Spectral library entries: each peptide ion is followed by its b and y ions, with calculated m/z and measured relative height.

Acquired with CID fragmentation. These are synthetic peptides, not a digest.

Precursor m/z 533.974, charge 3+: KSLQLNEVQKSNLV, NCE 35
345.213 ... 2 <y3>
394.237 ... 3 <y7^2>
407.227 ... 7 <b7^2>
456.761 ... 12 <b8^2>
457.277 ... 12 <b4>
520.790 ... 2 <b9^2>
560.340 ... 3 <y5>
570.361 ... 2 <b5>
572.322 ... 2 <y10^2>
584.838 ... 1 <b10^2>
628.354 ... 1 <b11^2>
684.404 ... 2 <b6>
685.375 ... 21 <b12^2>
688.399 ... 22 <y6>
741.917 ... 100 <b13^2>
787.467 ... 2 <y7>
813.446 ... 9 <b7>
912.515 ... 1 <b8>

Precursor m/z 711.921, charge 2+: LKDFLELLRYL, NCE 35
242.186 ... 10 <b2>
295.165 ... 11 <y2>
339.221 ... 4 <y5^2>
357.213 ... 13 <b3>
451.266 ... 52 <y3>
486.792 ... 2 <b8^2>
504.282 ... 11 <b4>
533.818 ... 1 <y8^2>
564.350 ... 91 <y4>
591.332 ... 1 <y9^2>
617.366 ... 23 <b5>
646.374 ... 57 <b10^2>
655.379 ... 55 <y10^2>
677.434 ... 48 <y5>
746.408 ... 18 <b6>
806.477 ... 81 <y6>
859.492 ... 26 <b7>
919.561 ... 46 <y7>
972.576 ... 36 <b8>
1066.630 ... 43 <y8>
1128.678 ... 32 <b9>
1181.656 ... 100 <y9>
1291.741 ... 2 <b10>

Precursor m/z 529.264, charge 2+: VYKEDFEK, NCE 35
263.139 ... 11 <b2>
276.155 ... 2 <y2>
391.234 ... 2 <b3>
398.198 ... 38 <y6^2>
423.224 ... 24 <y3>
456.211 ... 1 <b7^2>
479.729 ... 64 <y7^2>
520.277 ... 48 <b4>
538.251 ... 9 <y4>
635.304 ... 20 <b5>
667.293 ... 50 <y5>
782.372 ... 3 <b6>
795.388 ... 100 <y6>
911.415 ... 11 <b7>
958.452 ... 14 <y7>

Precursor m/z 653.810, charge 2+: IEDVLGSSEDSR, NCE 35
243.134 ... 7 <b2>
262.151 ... 8 <y2>
358.161 ... 19 <b3>
377.178 ... 3 <y3>
425.699 ... 2 <y8^2>
457.229 ... 29 <b4>
506.221 ... 8 <y4>
532.746 ... 3 <y10^2>
570.313 ... 43 <b5>
593.253 ... 17 <y5>
597.268 ... 5 <y11^2>
627.335 ... 14 <b6>
680.285 ... 20 <y6>
714.367 ... 7 <b7>
737.306 ... 100 <y7>
801.399 ... 2 <b8>
850.390 ... 44 <y8>
930.441 ... 2 <b9>
949.458 ... 6 <y9>
1045.468 ... 6 <b10>
1064.485 ... 17 <y10>
1132.500 ... 1 <b11>

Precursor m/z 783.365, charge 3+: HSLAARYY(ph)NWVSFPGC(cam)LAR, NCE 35
246.156 ... 1 <y2>
260.139 ... 1 <y4^2>
318.682 ... 1 <b6^2>
337.176 ... 5 <y6^2>
338.182 ... 2 <b3>
359.240 ... 3 <y3>
400.214 ... 2 <b7^2>
409.219 ... 4 <b4>
410.710 ... 3 <y7^2>
454.226 ... 1 <y8^2>
480.257 ... 1 <b5>
503.761 ... 4 <y9^2>
519.271 ... 2 <y4>
521.729 ... 5 <b8^2>
576.292 ... 6 <y5>
578.750 ... 21 <b9^2>
596.800 ... 3 <y10^2>
636.358 ... 3 <b6>
653.822 ... 5 <y11^2>
671.790 ... 51 <b10^2>
673.345 ... 87 <y6>
721.324 ... 98 <b11^2>
764.840 ... 16 <b12^2>
775.337 ... 3 <y12^2>
799.421 ... 2 <b7>
820.413 ... 34 <y7>
838.375 ... 12 <b13^2>
856.868 ... 2 <y13^2>
886.901 ... 3 <b14^2>
907.445 ... 100 <y8>
915.412 ... 3 <b15^2>
934.919 ... 2 <y14^2>
970.437 ... 9 <y15^2>
995.427 ... 2 <b16^2>
1005.956 ... 5 <y16^2>
1006.514 ... 37 <y9>
1042.451 ... 4 <b8>
1051.969 ... 2 <b17^2>
1062.498 ... 20 <y17^2>
1087.488 ... 5 <b18^2>
1106.014 ... 20 <y18^2>
1156.494 ... 7 <b9>
1192.593 ... 6 <y10>
1306.636 ... 2 <y11>
1342.573 ... 2 <b10>